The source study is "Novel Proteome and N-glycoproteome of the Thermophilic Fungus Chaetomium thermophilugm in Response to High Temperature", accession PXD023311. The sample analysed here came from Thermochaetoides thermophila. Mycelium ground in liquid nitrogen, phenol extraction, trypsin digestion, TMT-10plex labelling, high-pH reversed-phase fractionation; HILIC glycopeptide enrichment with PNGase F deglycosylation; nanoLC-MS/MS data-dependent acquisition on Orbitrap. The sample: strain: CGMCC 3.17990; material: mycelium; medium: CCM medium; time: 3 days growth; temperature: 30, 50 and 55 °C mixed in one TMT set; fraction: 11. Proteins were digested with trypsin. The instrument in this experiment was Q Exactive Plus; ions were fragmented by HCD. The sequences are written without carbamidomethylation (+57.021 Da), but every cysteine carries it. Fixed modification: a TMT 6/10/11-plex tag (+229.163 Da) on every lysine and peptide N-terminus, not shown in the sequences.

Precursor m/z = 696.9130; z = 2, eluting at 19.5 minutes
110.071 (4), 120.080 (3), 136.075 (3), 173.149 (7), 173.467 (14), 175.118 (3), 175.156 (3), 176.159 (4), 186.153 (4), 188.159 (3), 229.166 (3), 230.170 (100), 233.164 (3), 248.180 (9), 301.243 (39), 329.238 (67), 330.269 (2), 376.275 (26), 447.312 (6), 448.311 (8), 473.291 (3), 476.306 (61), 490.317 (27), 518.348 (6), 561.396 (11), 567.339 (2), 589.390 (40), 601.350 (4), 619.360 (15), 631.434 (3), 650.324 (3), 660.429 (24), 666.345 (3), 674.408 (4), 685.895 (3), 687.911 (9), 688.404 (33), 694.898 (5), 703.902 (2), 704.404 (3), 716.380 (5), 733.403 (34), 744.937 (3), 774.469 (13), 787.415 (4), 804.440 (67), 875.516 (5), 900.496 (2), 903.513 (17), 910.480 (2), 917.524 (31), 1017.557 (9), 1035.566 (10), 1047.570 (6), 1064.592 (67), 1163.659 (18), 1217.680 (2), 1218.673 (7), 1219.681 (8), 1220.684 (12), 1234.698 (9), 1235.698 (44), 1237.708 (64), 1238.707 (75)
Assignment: VFIANENK
Assignment confidence: 0.99
Mods: only the fixed ones
Chemical formula: C58[13C]8H107N13[15N]2O17
Error: -4.6 ppm
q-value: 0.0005
Protein: Metalloendopeptidase-like protein (CTHT_0036690, G0S7K9)
Precursor neutral mass: 1391.811 Da
Stretches of unproven order: none
Fragment matches: 376.275 y1 | 490.317 y2 | 619.360 y3 | 733.403 y4 | 804.440 y5 | 917.524 y6 | 1064.592 y7 | 329.238 b1 | 476.306 b2 | 589.390 b3 | 660.429 b4 | 774.469 b5 | 903.513 b6 | 1017.557 b7 | 473.291 y2-NH3 | 601.350 y3-H2O | 716.380 y4-NH3 | 787.415 y5-NH3 | 900.496 y6-NH3 | 1047.570 y7-NH3 | 301.243 a1 | 448.311 a2 | 561.396 a3 | 875.516 a6 | 687.911 precursor-H2O^2 | 688.404 precursor-NH3^2 | 120.080 imm(F) | 230.170 intact tag